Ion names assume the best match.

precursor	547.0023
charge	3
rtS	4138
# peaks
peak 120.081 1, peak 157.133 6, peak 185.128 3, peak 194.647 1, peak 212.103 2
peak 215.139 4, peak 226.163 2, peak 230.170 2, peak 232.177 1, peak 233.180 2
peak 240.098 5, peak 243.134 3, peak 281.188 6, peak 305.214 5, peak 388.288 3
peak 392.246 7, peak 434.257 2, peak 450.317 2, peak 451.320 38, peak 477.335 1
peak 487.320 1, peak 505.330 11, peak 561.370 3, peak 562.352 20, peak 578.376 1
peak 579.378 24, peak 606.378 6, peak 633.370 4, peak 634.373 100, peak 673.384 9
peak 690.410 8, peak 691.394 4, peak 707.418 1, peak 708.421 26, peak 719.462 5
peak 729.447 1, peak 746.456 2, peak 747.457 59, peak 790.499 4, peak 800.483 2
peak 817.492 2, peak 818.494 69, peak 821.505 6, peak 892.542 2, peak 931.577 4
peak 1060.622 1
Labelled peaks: 451.320 y1, 226.163 y1++, 579.378 y2, 708.421 y3, 821.505 y4, 892.542 y5, 392.246 b1, 505.330 b2, 634.373 b3, 747.457 b4, 818.494 b5, 931.577 b6, 1060.622 b7, 561.370 y2-H2O, 562.352 y2-NH3, 690.410 y3-H2O, 691.394 y3-NH3, 487.320 b2-H2O, 729.447 b4-H2O, 800.483 b5-H2O, 477.335 a2, 606.378 a3, 719.462 a4, 790.499 a5, 157.133 int(IA-CO), 185.128 int(IA), 215.139 int(LE-CO), 243.134 int(LE), 305.214 whole tag
ID: (+304.21)-SLEIAIEQK(+304.21) (99%)
PTMs: a TMTpro tag on the N-terminus and a TMTpro tag on K9; Molecular formula: C61[13C]14H129N13[15N]4O22; Error: +0.1 ppm; Neutral mass: 1637.985 Da

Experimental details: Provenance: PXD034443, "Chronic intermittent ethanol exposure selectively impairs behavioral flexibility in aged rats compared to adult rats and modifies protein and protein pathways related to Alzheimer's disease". The sample derives from Rattus norvegicus. Proteins were digested with trypsin. The spectra were recorded on Q Exactive HF.